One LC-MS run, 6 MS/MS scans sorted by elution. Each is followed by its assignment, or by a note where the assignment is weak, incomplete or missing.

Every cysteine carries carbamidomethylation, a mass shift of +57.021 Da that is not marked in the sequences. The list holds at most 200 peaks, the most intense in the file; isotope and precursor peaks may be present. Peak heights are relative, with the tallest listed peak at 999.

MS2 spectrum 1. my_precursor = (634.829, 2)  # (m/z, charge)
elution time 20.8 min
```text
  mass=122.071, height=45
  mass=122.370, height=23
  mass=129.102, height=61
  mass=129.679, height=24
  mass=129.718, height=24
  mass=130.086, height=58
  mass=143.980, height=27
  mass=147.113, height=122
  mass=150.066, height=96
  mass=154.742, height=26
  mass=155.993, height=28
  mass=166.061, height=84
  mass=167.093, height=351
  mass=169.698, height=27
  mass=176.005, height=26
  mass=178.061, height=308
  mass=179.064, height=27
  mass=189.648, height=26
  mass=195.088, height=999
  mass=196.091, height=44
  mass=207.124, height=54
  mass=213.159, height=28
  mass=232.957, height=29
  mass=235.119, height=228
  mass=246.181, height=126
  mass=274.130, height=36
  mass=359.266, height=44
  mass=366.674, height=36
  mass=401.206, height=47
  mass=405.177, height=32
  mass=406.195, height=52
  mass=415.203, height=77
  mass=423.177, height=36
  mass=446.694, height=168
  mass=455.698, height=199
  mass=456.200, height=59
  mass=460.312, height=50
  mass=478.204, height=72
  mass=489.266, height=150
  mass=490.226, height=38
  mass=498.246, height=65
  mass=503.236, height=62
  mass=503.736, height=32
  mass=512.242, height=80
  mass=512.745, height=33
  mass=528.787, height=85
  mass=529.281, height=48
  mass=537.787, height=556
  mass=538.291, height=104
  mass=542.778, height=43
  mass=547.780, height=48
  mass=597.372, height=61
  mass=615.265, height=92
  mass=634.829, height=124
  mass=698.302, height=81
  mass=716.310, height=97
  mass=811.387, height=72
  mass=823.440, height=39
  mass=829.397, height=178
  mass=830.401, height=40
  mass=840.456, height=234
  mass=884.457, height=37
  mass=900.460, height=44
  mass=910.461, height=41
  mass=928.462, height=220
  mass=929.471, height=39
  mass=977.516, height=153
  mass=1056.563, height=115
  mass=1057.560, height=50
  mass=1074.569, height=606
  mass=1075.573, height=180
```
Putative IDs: {"GHPHNEHTLVK": "confident, 99%"}
Bonds covered: 8 of 10
Precursor neutral mass: 1267.643 Da
Annotation:
* 195.09 = b2
* 1074.57 = y9
* 537.79 = y9^2
* 167.09 = a2
* 840.46 = y7
* 235.12 = HP internal
* 455.70 = b8^2
* 1075.57 = y9+i
* 446.69 = b8-18^2
* 977.52 = y8
* 489.27 = y8^2
* 246.18 = y2
* 634.83 = p^2
* 147.11 = y1
* 1056.56 = y9-18
* 538.29 = y9^2+i
* 716.31 = PHNEHT internal
* 615.27 = PHNEH internal
* 528.79 = y9-18^2
* 512.24 = b9^2
* 478.20 = PHNE internal
* 503.24 = b9-18^2
* 597.37 = y5
* 129.10 = y1-18
* 456.20 = b8^2+i
* 130.09 = y1-17
* 207.12 = HP-28 internal
* 460.31 = y4
* 1057.56 = y9-18+i
* 196.09 = b2+i
* 359.27 = y3
* 274.13 = b3-18
* 512.75 = b9^2+i
* 405.18 = b7^2
* 503.74 = b9-18^2+i
* 213.16 = LV internal

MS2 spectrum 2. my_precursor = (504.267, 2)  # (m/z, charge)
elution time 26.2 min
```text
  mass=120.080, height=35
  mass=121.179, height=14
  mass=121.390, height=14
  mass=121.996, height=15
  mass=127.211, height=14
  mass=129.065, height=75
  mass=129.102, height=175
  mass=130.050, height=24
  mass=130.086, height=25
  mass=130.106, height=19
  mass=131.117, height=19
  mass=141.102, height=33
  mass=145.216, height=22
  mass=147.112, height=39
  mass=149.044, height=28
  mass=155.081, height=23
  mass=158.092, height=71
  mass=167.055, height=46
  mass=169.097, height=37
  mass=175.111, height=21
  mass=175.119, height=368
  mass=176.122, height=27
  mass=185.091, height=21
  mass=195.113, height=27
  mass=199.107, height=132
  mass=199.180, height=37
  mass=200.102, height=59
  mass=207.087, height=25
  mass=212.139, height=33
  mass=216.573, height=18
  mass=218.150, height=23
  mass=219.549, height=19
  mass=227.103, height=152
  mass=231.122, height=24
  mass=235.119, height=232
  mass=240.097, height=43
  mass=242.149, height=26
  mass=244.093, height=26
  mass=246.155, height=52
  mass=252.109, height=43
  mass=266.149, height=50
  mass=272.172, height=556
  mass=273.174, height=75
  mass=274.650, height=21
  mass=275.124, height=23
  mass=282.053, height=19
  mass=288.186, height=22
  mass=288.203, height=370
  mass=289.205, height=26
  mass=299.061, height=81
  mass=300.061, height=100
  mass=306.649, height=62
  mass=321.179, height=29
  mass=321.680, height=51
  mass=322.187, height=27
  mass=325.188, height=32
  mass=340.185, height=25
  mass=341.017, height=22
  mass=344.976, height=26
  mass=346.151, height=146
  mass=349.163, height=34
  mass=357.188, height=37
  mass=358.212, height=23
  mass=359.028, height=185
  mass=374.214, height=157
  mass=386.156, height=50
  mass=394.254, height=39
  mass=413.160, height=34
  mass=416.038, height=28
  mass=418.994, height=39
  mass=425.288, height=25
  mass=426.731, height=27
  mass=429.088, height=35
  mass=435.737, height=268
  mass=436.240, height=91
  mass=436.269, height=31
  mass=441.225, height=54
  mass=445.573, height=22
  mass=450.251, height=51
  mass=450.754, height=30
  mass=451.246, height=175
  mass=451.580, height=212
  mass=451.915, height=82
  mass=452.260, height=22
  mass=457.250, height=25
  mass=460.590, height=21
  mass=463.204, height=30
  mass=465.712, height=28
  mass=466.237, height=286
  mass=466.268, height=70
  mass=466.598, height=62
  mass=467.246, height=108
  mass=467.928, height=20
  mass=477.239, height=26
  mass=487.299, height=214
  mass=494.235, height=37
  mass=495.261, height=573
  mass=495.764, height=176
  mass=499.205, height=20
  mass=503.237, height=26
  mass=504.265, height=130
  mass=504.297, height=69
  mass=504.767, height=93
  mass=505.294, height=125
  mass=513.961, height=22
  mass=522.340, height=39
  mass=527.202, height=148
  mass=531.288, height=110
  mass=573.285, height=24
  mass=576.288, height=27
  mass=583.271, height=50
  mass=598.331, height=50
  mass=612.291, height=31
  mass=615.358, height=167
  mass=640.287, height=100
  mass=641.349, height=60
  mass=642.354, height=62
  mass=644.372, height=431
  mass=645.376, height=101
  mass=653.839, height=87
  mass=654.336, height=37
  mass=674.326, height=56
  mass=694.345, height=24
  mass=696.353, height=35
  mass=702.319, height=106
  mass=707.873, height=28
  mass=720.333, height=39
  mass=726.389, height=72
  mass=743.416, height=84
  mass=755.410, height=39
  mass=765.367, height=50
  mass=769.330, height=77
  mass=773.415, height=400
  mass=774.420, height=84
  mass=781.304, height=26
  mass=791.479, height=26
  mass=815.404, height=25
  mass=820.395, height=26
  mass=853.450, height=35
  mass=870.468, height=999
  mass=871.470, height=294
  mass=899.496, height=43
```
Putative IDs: {"HPEINELR": "confident, 99%"}
Bonds covered: 6 of 7
Precursor neutral mass: 1006.519 Da
Annotation:
* 870.47 = y7
* 495.26 = p-18^2
* 644.37 = y5
* 773.42 = y6
* 288.20 = y2
* 175.12 = y1
* 871.47 = y7+i
* 435.74 = y7^2
* 235.12 = b2
* 495.76 = p-18^2+i
* 227.10 = PE internal
* 346.15 = b3-18
* 199.11 = PE-28 internal
* 504.27 = p^2
* 531.29 = y4
* 702.32 = b6-18
* 645.38 = y5+i
* 504.77 = p^2+i
* 436.24 = y7^2+i
* 774.42 = y6+i
* 158.09 = y1-17
* 583.27 = PEINE internal
* 266.15 = y4^2
* 755.41 = y6-18
* 720.33 = b6
* 696.35 = PEINEL internal
* 426.73 = y7-18^2
* 176.12 = y1+i
* 289.21 = y2+i
* 244.09 = NE internal
* 340.19 = PEI internal
* 815.40 = b7-18

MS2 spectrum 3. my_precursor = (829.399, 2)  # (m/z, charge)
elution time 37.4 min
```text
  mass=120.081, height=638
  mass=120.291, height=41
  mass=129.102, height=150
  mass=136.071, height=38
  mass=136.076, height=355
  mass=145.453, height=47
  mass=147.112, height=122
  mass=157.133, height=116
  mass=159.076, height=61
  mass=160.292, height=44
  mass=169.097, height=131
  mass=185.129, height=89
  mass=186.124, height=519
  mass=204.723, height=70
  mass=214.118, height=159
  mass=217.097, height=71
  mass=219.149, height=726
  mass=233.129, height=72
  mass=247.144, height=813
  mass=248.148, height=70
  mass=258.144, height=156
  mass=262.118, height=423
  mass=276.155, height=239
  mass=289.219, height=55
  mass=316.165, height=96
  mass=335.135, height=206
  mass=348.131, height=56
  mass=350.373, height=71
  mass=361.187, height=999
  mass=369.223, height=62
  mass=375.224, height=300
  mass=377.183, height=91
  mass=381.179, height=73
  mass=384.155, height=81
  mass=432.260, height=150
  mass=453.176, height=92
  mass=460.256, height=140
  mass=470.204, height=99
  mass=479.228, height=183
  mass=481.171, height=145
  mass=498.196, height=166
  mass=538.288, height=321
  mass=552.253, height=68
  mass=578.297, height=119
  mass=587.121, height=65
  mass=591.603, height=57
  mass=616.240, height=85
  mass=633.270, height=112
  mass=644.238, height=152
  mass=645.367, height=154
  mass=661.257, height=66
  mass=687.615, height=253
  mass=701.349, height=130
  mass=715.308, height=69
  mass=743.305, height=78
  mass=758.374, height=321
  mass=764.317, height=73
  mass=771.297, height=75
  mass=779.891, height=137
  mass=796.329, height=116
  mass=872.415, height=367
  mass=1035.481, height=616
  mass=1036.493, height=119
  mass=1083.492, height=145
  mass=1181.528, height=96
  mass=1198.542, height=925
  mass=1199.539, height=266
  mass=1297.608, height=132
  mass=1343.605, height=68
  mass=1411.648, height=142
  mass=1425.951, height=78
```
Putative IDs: {"VFNVYYNGYYVEK": "confident, 99%"}
Bonds covered: 11 of 12
Precursor neutral mass: 1656.783 Da
Annotation:
* 361.19 = b3
* 1198.54 = y9
* 247.14 = b2
* 219.15 = a2
* 120.08 = imm. F
* 1035.48 = y8
* 186.12 = NV-28 internal
* 262.12 = FN internal
* 872.42 = y7
* 136.08 = imm. Y
* 758.37 = y6
* 538.29 = y4
* 375.22 = y3
* 1199.54 = y9+i
* 276.16 = y2
* 335.14 = YNG internal
* 498.20 = YYNG internal
* 214.12 = NV internal
* 258.14 = y2-18
* 129.10 = y1-18
* 432.26 = a4
* 1411.65 = y11
* 460.26 = b4
* 1297.61 = y10
* 701.35 = y5
* 147.11 = y1
* 1036.49 = y8+i
* 377.18 = NVY internal
* 384.16 = GYY internal
* 248.15 = b2+i

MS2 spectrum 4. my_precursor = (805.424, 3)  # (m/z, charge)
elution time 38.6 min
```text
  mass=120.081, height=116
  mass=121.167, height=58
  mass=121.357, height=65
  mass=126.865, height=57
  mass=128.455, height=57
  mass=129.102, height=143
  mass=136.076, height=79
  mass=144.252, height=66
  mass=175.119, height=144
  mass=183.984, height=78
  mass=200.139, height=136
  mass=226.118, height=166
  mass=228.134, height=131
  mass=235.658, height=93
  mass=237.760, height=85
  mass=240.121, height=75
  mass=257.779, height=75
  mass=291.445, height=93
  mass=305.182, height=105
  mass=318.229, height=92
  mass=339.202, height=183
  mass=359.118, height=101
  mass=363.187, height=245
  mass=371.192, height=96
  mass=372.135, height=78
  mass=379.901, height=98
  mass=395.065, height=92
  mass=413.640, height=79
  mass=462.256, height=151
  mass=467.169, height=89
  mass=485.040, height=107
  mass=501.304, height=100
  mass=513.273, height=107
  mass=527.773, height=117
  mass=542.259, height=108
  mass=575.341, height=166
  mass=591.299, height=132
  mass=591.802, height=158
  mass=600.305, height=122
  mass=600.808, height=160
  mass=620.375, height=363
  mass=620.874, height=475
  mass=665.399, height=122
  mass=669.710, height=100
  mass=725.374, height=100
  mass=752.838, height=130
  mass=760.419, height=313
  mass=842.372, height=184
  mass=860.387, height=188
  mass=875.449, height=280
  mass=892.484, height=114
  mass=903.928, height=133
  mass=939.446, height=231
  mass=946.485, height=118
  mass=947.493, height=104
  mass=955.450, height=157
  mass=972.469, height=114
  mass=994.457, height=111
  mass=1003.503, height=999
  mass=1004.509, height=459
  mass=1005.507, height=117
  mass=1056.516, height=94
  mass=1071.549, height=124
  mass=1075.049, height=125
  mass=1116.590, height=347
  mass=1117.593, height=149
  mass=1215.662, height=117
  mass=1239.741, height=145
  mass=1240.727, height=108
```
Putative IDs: {"QDDFKPQIVQVIGADGQIVSEK": "confident, 99%"}
Bonds covered: 12 of 21
Precursor neutral mass: 2413.250 Da
Annotation:
* 1003.50 = y10
* 1004.51 = y10+i
* 1116.59 = y11
* 760.42 = y7
* 875.45 = y8
* 363.19 = y3
* 842.37 = b7-17
* 339.20 = PQI internal
* 226.12 = PQ internal
* 575.34 = y5
* 600.81 = b10^2+i
* 591.80 = b10-18^2+i
* 955.45 = b8-17
* 462.26 = y4
* 1117.59 = y11+i
* 129.10 = y1-18
* 200.14 = VQ-28 internal
* 591.30 = b10-18^2
* 228.13 = VQ internal
* 1071.55 = b9
* 665.40 = PQIVQV internal
* 600.31 = b10^2
* 946.49 = y9
* 1005.51 = y10+2i
* 1215.66 = y12
* 120.08 = imm. F
* 972.47 = b8
* 947.49 = y9+i
* 359.12 = b3

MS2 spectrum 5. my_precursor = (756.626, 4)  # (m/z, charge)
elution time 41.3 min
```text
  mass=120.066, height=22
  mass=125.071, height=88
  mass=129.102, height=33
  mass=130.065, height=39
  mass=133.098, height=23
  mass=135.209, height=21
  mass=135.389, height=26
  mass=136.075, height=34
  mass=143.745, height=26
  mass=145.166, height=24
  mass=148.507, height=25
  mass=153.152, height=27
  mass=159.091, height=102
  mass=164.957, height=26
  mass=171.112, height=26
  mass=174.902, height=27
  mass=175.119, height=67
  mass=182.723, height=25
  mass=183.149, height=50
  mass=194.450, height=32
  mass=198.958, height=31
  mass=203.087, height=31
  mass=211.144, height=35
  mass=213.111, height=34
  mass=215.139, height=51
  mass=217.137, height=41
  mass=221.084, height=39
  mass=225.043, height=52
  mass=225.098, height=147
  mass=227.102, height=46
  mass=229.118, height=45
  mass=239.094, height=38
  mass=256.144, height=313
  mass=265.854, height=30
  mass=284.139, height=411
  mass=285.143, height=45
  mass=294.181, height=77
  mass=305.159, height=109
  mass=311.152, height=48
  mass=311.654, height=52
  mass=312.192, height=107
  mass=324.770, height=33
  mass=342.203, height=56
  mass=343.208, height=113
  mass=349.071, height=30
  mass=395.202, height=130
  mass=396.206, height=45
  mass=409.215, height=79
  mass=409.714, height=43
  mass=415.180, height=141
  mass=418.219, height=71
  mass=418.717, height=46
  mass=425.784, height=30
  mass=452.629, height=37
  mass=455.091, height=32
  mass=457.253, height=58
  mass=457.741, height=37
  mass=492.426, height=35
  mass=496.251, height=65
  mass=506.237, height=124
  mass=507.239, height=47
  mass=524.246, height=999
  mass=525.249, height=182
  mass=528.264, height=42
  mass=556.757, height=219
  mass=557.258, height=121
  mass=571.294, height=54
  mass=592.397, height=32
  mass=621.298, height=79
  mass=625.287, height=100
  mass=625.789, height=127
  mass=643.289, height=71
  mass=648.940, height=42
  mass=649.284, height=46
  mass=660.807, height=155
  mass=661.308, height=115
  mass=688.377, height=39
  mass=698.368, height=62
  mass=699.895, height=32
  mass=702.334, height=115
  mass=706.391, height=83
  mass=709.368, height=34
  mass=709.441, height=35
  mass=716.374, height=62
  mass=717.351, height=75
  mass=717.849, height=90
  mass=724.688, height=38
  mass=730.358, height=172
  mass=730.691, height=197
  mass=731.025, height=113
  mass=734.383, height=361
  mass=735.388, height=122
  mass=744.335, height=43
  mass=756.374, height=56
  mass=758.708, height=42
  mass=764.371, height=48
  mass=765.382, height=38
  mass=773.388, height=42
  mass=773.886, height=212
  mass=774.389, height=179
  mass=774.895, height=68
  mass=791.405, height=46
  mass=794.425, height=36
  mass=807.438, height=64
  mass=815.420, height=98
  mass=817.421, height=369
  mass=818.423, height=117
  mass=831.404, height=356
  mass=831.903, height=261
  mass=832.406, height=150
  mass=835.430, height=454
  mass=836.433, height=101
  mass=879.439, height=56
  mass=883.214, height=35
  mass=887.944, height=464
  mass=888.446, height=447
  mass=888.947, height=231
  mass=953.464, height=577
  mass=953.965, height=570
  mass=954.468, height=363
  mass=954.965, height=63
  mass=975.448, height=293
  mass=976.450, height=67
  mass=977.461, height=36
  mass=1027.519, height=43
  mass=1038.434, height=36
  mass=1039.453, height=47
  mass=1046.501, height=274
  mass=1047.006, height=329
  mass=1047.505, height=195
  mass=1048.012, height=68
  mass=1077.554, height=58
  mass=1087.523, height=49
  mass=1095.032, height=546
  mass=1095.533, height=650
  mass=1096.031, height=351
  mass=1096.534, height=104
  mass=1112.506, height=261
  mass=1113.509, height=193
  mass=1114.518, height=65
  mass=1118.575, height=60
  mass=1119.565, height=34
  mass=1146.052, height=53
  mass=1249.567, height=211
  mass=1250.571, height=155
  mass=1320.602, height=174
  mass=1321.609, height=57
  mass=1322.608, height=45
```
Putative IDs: {"HSGLEPLTPWMIDLLAHHCIMNNPAR": "confident, 99%"}
Bonds covered: 22 of 25
Precursor neutral mass: 3022.475 Da
Annotation:
* 524.25 = b5
* 1095.53 = y18^2+i
* 953.46 = y16^2
* 953.97 = y16^2+i
* 1095.03 = y18^2
* 887.94 = y15^2
* 835.43 = b8
* 888.45 = y15^2+i
* 284.14 = PW internal
* 817.42 = b8-18
* 954.47 = y16^2+2i
* 734.38 = b7
* 831.40 = y14^2
* 1096.03 = y18^2+2i
* 1047.01 = y17^2+i
* 256.14 = PW-28 internal
* 975.45 = y8
* 1046.50 = y17^2
* 1112.51 = y9
* 831.90 = y14^2+i
* 888.95 = y15^2+2i
* 556.76 = y9^2
* 773.89 = y13^2
* 1249.57 = y10
* 730.69 = y18^3+i
* 1047.51 = y17^2+2i
* 1113.51 = y9+i
* 525.25 = b5+i
* 774.39 = y13^2+i
* 1320.60 = y11
* 730.36 = y18^3
* 1250.57 = y10+i
* 660.81 = y11^2
* 832.41 = y14^2+2i
* 225.10 = b2
* 415.18 = PWM internal
* 395.20 = b4
* 625.79 = y10^2+i
* 506.24 = b5-18
* 735.39 = b7+i
* 557.26 = y9^2+i
* 818.42 = b8-18+i
* 702.33 = y6
* 661.31 = y11^2+i
* 343.21 = y3
* 731.03 = y18^3+2i
* 312.19 = PLT internal
* 1096.53 = y18^2+3i
* 159.09 = imm. W
* 836.43 = b8+i
* 625.29 = y10^2
* 815.42 = y7
* 717.85 = y12^2+i
* 706.39 = a7
* 621.30 = b6
* 409.22 = b8-18^2
* 294.18 = PLT-18 internal
* 717.35 = y12^2
* 643.29 = PWMID internal
* 418.22 = b8^2
* 1048.01 = y17^2+3i
* 774.90 = y13^2+2i
* 976.45 = y8+i
* 175.12 = y1
* 496.25 = a5
* 1114.52 = y9+2i
* 807.44 = a8
* 954.97 = y16^2+3i
* 716.37 = b7-18
* 457.25 = y4
* 1321.61 = y11+i
* 879.44 = y15-17^2
* 756.37 = PWMIDL internal
* 342.20 = IDL internal
* 571.29 = y5
* 215.14 = LT internal
* 183.15 = PL-28 internal
* 311.15 = b6^2
* 507.24 = b5-18+i
* 418.72 = b8^2+i
* 227.10 = EP internal
* 396.21 = b4+i
* 285.14 = PW internal+i
* 229.12 = ID internal
* 1322.61 = y11+2i
* 409.71 = b8-18^2+i
* 528.26 = PWMI internal
* 457.74 = b9-18^2
* 977.46 = y8+2i
* 211.14 = PL internal
* 171.11 = GL internal

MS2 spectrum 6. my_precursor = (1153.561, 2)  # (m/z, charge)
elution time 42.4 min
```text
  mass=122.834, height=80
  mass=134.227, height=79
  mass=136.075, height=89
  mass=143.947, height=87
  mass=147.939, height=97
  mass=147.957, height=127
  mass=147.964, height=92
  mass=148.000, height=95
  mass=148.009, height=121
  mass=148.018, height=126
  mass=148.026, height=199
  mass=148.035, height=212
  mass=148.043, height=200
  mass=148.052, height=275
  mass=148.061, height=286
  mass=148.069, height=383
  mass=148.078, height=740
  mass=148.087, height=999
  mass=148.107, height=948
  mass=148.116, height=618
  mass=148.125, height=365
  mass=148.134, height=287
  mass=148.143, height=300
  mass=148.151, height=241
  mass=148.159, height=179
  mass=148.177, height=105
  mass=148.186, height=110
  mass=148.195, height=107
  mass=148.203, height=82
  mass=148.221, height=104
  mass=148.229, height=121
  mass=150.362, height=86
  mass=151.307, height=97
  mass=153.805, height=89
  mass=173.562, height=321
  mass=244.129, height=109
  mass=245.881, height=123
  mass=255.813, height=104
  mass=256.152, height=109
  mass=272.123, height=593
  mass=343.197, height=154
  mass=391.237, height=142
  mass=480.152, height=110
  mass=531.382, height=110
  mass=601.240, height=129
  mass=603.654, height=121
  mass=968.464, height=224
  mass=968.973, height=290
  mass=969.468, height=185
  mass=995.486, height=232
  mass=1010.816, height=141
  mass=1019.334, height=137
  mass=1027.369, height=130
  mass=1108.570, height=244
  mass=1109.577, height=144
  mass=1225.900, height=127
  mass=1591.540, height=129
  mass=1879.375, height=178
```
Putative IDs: {"GDVVPTCGGGAQVIFNDVEMLK": "tentative, 60%", "something unlisted": "tentative, 40%"}
Precursor neutral mass: 2305.107 Da
Annotation:
* 272.12 = b3
* 968.97 = y18^2+i
* 1108.57 = y9
* 995.49 = y8
* 968.46 = y18^2
* 969.47 = y18^2+2i
* 1109.58 = y9+i
* 391.24 = y3
* 244.13 = a3

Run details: The proteins had been digested by trypsin. Instrument used: Orbitrap Fusion.